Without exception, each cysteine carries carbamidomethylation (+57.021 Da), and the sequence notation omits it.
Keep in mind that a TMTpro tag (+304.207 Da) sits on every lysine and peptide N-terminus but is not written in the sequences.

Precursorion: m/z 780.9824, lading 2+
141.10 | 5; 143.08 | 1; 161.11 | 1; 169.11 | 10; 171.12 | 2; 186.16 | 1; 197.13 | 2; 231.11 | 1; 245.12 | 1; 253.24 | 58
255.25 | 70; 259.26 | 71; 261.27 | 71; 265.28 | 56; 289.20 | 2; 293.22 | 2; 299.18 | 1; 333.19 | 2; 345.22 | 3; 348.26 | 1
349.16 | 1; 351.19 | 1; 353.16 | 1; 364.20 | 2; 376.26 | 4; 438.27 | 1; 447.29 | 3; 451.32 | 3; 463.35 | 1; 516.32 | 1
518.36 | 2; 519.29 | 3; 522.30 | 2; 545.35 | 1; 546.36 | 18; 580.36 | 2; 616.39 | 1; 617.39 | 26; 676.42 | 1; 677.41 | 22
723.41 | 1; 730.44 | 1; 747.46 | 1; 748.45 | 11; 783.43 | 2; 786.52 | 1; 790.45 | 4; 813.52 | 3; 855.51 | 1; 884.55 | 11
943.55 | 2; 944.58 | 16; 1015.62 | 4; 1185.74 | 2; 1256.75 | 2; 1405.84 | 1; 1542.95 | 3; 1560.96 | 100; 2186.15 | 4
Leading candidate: AAVAPVAPEK - 0.99
PTMs: only the fixed ones; Molecular formula: C59[13C]14H123N13[15N]4O19; Error: -1.9 ppm; Matched intensity: 36%; Backbone bonds with an ion: 8 of 9; Species: Cricetulus griseus; Neutral mass: 1559.950 Da; Order not shown by the fragments: P5-V6
Labelled peaks: 348.26 = a1; 376.26 = b1; 447.29 = b2; 451.32 = y1; 518.36 = a3; 546.36 = b3; 580.36 = y2; 617.39 = b4; 677.41 = y3; 730.44 = y4-H2O; 748.45 = y4; 813.52 = b6; 884.55 = b7; 944.58 = y6; 1015.62 = y7; 1185.74 = y9; 1560.96 = precursor

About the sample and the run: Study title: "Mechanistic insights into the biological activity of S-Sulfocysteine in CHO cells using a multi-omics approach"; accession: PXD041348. The sample was obtained from Cricetulus griseus. The sample: run type: fraction series; strain: CHO-K1 GS; material: cells; extract: tryptic peptides, high pH reversed-phase fraction; fraction: fraction 3. Digestion of the proteins employed trypsin. The peptides were measured on timsTOF Pro.